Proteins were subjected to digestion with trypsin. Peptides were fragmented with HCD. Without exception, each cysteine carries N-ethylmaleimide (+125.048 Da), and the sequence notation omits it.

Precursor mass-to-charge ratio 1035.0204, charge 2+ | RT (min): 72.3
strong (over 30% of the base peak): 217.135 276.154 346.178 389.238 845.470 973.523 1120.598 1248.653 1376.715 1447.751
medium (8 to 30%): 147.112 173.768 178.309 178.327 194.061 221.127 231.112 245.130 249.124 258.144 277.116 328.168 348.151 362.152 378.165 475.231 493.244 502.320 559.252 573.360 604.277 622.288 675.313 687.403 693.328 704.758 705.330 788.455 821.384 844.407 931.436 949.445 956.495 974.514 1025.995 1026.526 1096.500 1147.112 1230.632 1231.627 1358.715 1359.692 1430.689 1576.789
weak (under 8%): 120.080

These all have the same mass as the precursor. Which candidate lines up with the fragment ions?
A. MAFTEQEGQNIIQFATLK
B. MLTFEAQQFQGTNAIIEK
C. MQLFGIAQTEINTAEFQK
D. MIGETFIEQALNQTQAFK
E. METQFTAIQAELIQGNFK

Answer: B
Number of matched b and y ions: 1 for A, 22 for B, 2 for C, 3 for D and 1 for E.

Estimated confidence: 99%
What each peak is:
* 120.080 = immonium F
* 147.112 = y1
* 217.135 = a2
* 221.127 = internal-TF-CO
* 231.112 = internal-TF-H2O
* 245.130 = b2
* 249.124 = internal-TF
* 258.144 = y2-H2O
* 276.154 = y2
* 277.116 = internal-FE
* 328.168 = b3-H2O
* 346.178 = b3
* 378.165 = internal-TFE
* 389.238 = y3
* 475.231 = b4-H2O
* 493.244 = b4
* 502.320 = y4
* 573.360 = y5
* 604.277 = b5-H2O
* 622.288 = b5
* 675.313 = b6-H2O
* 687.403 = y6
* 693.328 = b6
* 788.455 = y7
* 821.384 = b7
* 845.470 = y8
* 931.436 = b8-H2O
* 949.445 = b8
* 956.495 = y9-NH3
* 973.523 = y9
* 1096.500 = b9
* 1120.598 = y10
* 1230.632 = y11-H2O
* 1231.627 = y11-NH3
* 1248.653 = y11
* 1358.715 = y12-H2O
* 1359.692 = y12-NH3
* 1376.715 = y12
* 1447.751 = y13
* 1576.789 = y14